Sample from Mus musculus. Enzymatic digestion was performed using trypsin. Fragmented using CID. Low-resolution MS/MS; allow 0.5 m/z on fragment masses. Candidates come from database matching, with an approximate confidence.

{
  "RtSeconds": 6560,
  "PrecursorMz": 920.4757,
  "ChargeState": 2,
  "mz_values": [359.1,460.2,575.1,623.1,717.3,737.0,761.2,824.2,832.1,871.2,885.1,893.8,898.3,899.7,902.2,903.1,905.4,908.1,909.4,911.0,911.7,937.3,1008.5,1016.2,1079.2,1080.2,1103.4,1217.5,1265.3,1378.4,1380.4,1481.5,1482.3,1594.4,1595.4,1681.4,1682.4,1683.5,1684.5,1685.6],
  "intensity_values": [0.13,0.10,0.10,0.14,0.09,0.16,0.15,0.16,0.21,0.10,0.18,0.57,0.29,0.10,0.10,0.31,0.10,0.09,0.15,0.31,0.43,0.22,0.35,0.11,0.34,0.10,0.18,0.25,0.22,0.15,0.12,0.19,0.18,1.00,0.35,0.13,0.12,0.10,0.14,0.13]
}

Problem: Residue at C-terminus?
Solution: Arginine (R).

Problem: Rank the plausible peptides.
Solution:
1. (+229.16)-ETYNSLAAWLTDAR, 0.99

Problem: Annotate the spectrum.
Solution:
* 1594.4 = b12
* 1008.5 = b7
* 1595.4 = b12 13C
* 1079.2 = b8
* 911.0 = parent-H2O(2+)
* 903.1 = y8
* 1217.5 = y11
* 1265.3 = b9
* 937.3 = b6
* 832.1 = y7
* 1481.5 = y13
* 1482.3 = y13 13C
* 1103.4 = y10
* 737.0 = b4
* 824.2 = b5
* 909.4 = a6
* 761.2 = y6
* 1378.4 = b10
* 623.1 = b3
* 359.1 = b1
* 1380.4 = y12
* 1016.2 = y9
* 1080.2 = b8 13C
* 460.2 = b2
* 575.1 = y5